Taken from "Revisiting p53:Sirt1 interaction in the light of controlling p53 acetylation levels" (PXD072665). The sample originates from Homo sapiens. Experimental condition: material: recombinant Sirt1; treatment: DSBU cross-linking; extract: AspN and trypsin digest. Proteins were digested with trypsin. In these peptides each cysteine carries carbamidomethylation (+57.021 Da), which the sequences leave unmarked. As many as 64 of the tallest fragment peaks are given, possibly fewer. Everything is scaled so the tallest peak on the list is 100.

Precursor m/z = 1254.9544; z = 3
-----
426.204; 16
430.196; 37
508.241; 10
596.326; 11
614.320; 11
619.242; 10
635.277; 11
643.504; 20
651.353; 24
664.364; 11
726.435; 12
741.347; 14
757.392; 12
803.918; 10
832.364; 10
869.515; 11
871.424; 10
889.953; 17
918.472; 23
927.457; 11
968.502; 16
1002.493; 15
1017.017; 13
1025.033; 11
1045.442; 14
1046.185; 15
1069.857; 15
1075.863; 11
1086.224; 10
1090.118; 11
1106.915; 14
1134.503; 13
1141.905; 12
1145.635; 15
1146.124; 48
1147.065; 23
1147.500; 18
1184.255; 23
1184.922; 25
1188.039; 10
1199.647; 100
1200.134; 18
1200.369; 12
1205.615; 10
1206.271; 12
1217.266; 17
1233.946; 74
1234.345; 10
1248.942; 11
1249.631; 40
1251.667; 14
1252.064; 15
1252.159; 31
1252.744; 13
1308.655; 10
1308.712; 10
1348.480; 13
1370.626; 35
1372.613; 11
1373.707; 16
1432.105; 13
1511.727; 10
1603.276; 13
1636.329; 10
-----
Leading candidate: NVESIAEQM[Oxidation]ENPDLKNVGSSTGEKNERTSVAGTVR
Reliability: toss-up, 60%
Also possible: something else (toss-up, 40%)
Precursor neutral mass: 3761.841 Da
Labelled peaks:
889.953 → y17++
918.472 → y18++ +G
1025.033 → y20++ +NV
1145.635 → y22++ +LK
1251.667 → y24++ +PD
430.196 → b4
614.320 → b6 +IA
871.424 → b8 +EQ
1147.500 → b10 +M[Oxidation]E
1248.942 → parent-H2O+++
1252.159 → y24++ isotope